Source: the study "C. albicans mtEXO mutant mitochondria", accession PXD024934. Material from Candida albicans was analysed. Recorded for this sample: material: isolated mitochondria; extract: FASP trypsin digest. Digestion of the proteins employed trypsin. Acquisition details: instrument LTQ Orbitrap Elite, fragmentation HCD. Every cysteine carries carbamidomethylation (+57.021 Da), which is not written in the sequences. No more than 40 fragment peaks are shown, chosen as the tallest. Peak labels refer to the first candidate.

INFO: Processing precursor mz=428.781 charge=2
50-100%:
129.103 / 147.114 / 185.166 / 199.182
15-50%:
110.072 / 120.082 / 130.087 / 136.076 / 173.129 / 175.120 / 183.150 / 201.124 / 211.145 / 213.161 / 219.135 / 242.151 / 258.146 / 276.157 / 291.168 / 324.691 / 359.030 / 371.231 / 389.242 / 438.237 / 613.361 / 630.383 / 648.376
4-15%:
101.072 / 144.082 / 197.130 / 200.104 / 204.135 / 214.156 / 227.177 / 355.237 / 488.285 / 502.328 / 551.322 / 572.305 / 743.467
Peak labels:
199.182  a2
129.103  y1-H2O
147.114  y1
130.087  y1-NH3
389.242  y3
613.361  y5-NH3
630.383  y5
371.231  y3-H2O
258.146  y2-H2O
276.157  y2
227.177  b2
355.237  b3
743.467  y6
101.072  immonium Q
502.328  y4
Plausible peptides:
1. LLQILEK, 80%
2. LIQILEK, 15%
The I/L forms fit the peaks equally well.
Neutral mass: 855.547 Da